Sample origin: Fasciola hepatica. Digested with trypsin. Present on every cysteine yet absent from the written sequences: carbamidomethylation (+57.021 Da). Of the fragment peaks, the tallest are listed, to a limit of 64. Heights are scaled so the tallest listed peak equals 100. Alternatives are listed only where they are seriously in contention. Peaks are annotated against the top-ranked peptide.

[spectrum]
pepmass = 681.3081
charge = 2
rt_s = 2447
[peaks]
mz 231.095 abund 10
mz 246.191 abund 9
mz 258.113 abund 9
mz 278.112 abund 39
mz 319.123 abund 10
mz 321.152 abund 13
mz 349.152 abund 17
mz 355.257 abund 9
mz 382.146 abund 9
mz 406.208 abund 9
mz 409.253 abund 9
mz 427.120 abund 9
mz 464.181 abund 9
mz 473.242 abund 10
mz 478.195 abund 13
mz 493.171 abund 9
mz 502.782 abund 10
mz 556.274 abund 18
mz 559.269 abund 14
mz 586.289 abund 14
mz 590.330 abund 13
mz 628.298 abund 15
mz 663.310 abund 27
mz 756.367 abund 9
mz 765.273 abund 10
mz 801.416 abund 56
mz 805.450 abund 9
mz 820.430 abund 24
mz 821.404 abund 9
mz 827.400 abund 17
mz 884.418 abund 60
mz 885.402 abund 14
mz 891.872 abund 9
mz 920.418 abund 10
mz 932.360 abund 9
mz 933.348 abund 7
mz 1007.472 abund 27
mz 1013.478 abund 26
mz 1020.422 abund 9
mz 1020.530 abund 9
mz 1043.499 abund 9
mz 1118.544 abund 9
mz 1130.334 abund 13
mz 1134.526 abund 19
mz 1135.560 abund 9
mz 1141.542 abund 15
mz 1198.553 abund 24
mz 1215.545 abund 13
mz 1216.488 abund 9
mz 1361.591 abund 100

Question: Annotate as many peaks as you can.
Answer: 556.274: y4, 756.367: y6 +EA, 827.400: y7 +A, 884.418: y8 +G, 1013.478: y9 +E, 1198.553: y12 +GGA, 278.112: b3 +YGG, 349.152: b4 +A, 478.195: b5 +E, 382.146: int(AM[Oxidation]Y)

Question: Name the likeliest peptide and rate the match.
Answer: YGGAEGAEAM[Oxidation]YVK
Probability: 99%
Competing matches: -

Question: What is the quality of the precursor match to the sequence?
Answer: The m/z should be 681.3057 in theory, so the error is +3.5 ppm.

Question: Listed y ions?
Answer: y4, y6, y7, y8, y9 and y12.

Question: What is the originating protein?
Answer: Elongin-C (D915_003459, A0A2H1CI87), residues 16 to 28.

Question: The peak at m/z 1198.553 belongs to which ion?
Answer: The peak at m/z 1198.553 is the ion y12, which here means the last 12 residues (GGAEGAEAMYVK), charge 1+.